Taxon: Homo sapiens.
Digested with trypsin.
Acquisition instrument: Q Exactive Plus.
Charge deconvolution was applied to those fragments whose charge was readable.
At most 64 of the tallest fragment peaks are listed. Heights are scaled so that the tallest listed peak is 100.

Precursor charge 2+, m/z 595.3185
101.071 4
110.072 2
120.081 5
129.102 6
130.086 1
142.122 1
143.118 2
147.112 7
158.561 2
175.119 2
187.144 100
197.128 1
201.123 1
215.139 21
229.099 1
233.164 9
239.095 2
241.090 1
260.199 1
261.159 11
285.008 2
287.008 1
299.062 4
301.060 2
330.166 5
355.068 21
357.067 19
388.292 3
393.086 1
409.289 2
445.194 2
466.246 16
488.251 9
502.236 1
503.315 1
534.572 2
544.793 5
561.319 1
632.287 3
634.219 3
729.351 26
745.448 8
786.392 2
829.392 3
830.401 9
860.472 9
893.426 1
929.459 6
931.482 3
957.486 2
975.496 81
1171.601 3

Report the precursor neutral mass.
1188.622 Da [(m/z − 1.00728) × 2].

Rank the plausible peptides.
TIDDLEDKLK (prob. 0.99)

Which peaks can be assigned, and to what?
y1-H2O = 129.102, y1-NH3 = 130.086, y1 = 147.112, a2 = 187.144, b2-H2O = 197.128, b2 = 215.139, y2 = 260.199, b3 = 330.166, y3 = 388.292, b4 = 445.194, y8++ = 488.251, y4 = 503.315, y9++ = 544.793, y6 = 745.448, y7 = 860.472, y8-H2O = 957.486, y8 = 975.496

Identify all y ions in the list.
y1, y2, y3, y4, y6, y7, y8 and y9.

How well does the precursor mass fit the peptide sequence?
-1.1 ppm, based on a calculated m/z of 595.3192.